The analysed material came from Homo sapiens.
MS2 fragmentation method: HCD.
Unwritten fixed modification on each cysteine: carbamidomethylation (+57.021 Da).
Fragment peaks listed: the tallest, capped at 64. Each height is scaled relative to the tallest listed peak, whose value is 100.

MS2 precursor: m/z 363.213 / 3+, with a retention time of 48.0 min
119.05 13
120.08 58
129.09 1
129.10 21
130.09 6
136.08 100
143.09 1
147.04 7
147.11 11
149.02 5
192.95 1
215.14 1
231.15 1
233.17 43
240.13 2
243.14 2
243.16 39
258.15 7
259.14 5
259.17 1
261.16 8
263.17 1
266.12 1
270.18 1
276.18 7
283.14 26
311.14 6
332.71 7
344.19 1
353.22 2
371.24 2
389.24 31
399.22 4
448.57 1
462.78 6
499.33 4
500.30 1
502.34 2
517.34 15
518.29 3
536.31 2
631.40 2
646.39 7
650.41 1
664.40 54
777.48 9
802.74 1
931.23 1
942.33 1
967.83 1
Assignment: YFIFKLEK
Assignment confidence: 99%
Modified residues: none
Calculated mass: 1086.6114 Da
Explained intensity: 79%
From protein: Serine/threonine-protein phosphatase 4 regulatory subunit 2 (PPP4R2, Q9NY27)
Measured neutral mass: 1086.617 Da
Residues whose order the peaks leave open: L6-E7
Peak assignments:
147.11  y1+
389.24  y3+
517.34  y4+
259.17  y4++
664.40  y5+
332.71  y5++
777.48  y6+
462.78  y7++
311.14  b2+
129.10  y1-H2O+
130.09  y1-NH3+
258.15  y2-H2O+
499.33  y4-H2O+
646.39  y5-H2O+
283.14  a2+
215.14  internal LE-CO
233.17  internal FI-CO
243.14  internal LE
261.16  internal FI
502.34  internal IFKL
120.08  imm F
136.08  imm Y